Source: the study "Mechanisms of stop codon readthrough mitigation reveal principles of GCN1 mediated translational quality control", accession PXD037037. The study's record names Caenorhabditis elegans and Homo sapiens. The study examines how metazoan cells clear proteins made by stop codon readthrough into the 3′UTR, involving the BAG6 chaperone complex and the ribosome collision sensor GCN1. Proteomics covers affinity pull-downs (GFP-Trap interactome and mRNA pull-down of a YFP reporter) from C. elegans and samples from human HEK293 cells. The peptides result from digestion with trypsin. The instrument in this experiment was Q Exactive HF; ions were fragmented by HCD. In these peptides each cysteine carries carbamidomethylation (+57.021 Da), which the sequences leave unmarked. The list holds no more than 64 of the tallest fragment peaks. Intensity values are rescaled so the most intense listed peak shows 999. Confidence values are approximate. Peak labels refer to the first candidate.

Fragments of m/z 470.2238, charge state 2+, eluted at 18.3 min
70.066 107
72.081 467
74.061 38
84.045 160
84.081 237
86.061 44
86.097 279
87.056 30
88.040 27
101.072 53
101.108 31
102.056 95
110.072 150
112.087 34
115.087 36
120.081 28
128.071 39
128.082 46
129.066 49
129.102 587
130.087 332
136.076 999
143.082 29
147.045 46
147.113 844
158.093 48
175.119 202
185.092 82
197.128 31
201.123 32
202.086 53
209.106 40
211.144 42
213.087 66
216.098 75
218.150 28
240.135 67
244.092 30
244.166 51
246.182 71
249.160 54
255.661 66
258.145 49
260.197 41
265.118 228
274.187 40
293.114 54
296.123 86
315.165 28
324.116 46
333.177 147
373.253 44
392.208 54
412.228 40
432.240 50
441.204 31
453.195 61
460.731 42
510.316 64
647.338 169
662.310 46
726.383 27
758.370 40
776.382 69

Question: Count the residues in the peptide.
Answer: The peptide is 8 residues long.

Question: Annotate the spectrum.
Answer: y1 at 147.113, y3 at 333.177, y6 at 647.338, y7 at 776.382, b2 at 293.114, y1-H2O at 129.102, y1-NH3 at 130.087, y2-H2O at 258.145, y3-H2O at 315.165, y7-H2O at 758.370, a2 at 265.118, internal TN at 216.098, imm(V) at 72.081, imm(T) at 74.061, imm(E-H2O) at 84.045, imm(K-NH3) at 84.081, imm(N) at 87.056, imm(K) at 101.108, imm(E) at 102.056, imm(Y) at 136.076

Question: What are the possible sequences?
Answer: YETNVGEK - 98%

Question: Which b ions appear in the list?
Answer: b2.

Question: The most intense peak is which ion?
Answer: That's imm(Y) at m/z 136.076, in other words the immonium ion of tyrosine.